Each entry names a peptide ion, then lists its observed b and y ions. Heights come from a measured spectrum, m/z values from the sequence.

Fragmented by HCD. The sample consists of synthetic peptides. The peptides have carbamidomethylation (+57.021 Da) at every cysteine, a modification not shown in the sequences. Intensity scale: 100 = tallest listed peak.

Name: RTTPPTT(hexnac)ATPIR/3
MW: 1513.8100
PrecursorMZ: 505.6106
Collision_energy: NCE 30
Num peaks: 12
175.119 100 y1
193.132 5 y3(2+)
228.632 21 b4(2+)
243.655 4 y4(2+)
258.156 11 b2
327.682 6 b6(2+)
359.204 80 b3
385.256 61 y3
456.257 5 b4
486.303 54 y4
557.341 51 y5
654.357 25 b6

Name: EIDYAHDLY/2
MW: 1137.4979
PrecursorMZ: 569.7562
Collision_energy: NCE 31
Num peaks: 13
182.081 100 y1
243.134 13 b2
295.165 5 y2
358.161 3 b3
391.179 2 y6(2+)
547.251 20 y4
618.288 20 y5
729.320 1 b6
781.352 11 y6
844.347 6 b7
896.378 36 y7
957.431 3 b8
1009.463 2 y8